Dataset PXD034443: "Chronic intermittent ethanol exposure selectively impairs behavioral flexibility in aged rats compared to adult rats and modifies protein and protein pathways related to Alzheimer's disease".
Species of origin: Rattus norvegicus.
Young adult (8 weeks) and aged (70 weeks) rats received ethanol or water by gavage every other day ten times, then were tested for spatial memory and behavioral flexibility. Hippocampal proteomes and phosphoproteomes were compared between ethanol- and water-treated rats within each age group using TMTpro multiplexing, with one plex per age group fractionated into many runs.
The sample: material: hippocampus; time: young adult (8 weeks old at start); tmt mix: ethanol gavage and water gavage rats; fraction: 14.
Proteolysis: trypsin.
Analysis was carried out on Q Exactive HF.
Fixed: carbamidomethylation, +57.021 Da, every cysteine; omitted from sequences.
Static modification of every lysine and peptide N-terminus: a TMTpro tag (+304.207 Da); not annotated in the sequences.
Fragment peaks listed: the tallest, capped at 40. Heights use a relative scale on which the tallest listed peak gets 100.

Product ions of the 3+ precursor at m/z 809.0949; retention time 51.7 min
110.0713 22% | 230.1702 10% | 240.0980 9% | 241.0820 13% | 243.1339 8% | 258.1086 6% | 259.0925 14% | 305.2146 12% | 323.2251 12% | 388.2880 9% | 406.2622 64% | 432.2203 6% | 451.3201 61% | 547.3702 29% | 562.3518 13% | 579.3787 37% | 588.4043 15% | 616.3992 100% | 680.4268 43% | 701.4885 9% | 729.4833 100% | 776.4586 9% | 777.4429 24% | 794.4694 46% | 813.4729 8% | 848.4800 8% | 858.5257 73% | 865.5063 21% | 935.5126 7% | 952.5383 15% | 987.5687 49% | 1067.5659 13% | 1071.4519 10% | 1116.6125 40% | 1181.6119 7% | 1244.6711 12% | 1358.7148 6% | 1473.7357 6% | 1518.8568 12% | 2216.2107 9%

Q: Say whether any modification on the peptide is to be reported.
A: Yes, the peptide is modified: deamidation on N10.

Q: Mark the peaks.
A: {"y_1 +K": 451.3201, "y_2 +Q": 579.3787, "y_3 +T": 680.4268, "y_4 +N": 794.4694, "y_5 +A": 865.5063, "y_6 +S": 952.5383, "y_7 +N[Deamidated]": 1067.5659, "y_8 +N": 1181.6119, "b_1 +T": 406.2622, "b_3 +PI": 616.3992, "b_4 +I": 729.4833, "b_5 +E": 858.5257, "b_6 +E": 987.5687, "b_7 +E": 1116.6125, "b_8 +Q": 1244.6711, "b_9 +N": 1358.7148, "b_10 +N[Deamidated]": 1473.7357, "y_2-NH3": 562.3518, "y_4-H2O": 776.4586, "y_4-NH3": 777.4429, "y_5-NH3": 848.4800, "y_6-NH3": 935.5126, "a_3": 588.4043, "a_4": 701.4885, "EQ-H2O internal": 240.0980, "EE-H2O internal": 241.0820, "IE internal": 243.1339, "EQ internal": 258.1086, "EE internal": 259.0925, "cleaved tag": 305.2146}

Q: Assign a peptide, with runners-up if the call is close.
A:
1. TPIIEEEQNN[Deamidated]SANTQK | 99%

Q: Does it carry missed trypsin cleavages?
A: None.

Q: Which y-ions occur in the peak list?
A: y1, y2, y3, y4, y5, y6, y7 and y8.

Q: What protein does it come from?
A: Oxidation resistance protein 1 (Oxr1, A0A8I6A1T7), residues 60 to 75.

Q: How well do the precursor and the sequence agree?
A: m/z calculated: 809.0949. Resulting error: 0.0 ppm.